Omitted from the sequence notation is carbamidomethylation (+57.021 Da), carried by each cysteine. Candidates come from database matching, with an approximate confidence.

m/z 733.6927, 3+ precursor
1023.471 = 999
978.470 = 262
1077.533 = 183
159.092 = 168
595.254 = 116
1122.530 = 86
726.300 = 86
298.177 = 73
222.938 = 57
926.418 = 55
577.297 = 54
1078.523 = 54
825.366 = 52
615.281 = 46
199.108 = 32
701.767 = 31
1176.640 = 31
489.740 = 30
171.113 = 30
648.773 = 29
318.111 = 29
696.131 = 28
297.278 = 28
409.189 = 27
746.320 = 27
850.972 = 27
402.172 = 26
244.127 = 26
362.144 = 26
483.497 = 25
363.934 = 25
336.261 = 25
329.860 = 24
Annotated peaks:
- 409.189: y3
- 595.254: y5
- 726.300: y6
- 825.366: y7
- 926.418: y8
- 1023.471: y9
- 1122.530: y10
- 244.127: b2
- 577.297: b5
- 978.470: b8
- 489.740: b8(2+)
- 1077.533: b9
- 171.113: internal GL
- 199.108: internal PT
- 298.177: internal VPT
- 318.111: internal MGE
- 615.281: internal PTVMGE
- 159.092: imm(W)
Peptide: DKYGLSWQVVPTVMGEMMK (0.99)
Mods: none
Monoisotopic mass: 2198.0574 Da
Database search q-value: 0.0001
Organism: Nitrososphaera viennensis
Measured neutral mass: 2198.056 Da
Order not shown by the fragments: D1-K2, Y3-L5, S6-Q8, G15-E16, M17-K19

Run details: The analysed material came from Nitrososphaera viennensis EN76. The sample: strain: EN76; material: cells; treatment: copper limitation (TETA chelator); time: 13 days; extract: TRIzol protein extract. The peptides result from digestion with trypsin. Acquisition instrument: Q Exactive Plus. Fragment peaks have been charge-reduced to 1+ wherever their charge could be determined.